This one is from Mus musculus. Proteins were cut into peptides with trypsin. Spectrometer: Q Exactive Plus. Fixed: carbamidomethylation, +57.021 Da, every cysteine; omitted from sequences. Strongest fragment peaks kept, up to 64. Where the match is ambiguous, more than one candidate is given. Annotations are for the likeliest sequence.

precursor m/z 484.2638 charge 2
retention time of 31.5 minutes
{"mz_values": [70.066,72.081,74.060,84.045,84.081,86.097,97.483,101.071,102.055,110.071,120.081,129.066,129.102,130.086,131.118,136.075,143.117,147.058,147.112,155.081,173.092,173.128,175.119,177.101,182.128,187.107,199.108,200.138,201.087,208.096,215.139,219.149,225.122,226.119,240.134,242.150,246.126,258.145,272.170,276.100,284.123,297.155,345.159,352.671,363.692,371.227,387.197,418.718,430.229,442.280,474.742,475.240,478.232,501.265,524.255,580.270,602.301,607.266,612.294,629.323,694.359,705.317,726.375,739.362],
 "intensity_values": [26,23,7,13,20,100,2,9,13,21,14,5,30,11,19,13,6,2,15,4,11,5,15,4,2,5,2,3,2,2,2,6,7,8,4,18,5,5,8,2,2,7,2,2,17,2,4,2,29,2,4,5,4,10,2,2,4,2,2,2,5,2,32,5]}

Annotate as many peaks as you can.
147.112 y1 +K, 430.229 y4 +PGE, 501.265 y5 +A, 629.323 y6 +Q, 726.375 y7 +P, 363.692 y7^2, 242.150 b2 +IQ, 129.102 y1-H2O, 130.086 y1-NH3, 258.145 y2-H2O, 612.294 y6-NH3, 418.718 y8-H2O^2, 225.122 b2-NH3, 155.081 internal PG, 226.119 internal QP, 284.123 internal PGE, 297.155 internal PQA, 580.270 internal PQAPGE, 70.066 imm P, 84.045 imm E-H2O, 84.081 imm K-NH3, 86.097 imm L/I, 101.071 imm Q, 102.055 imm E

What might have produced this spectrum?
IQPQAPGEK
Certainty: 99%

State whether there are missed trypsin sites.
No, none.

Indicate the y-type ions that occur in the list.
y1, y4, y5, y6 and y7.

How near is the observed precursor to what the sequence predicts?
We calculate m/z 484.2640, so the error is -0.4 ppm.

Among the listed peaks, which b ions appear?
b2.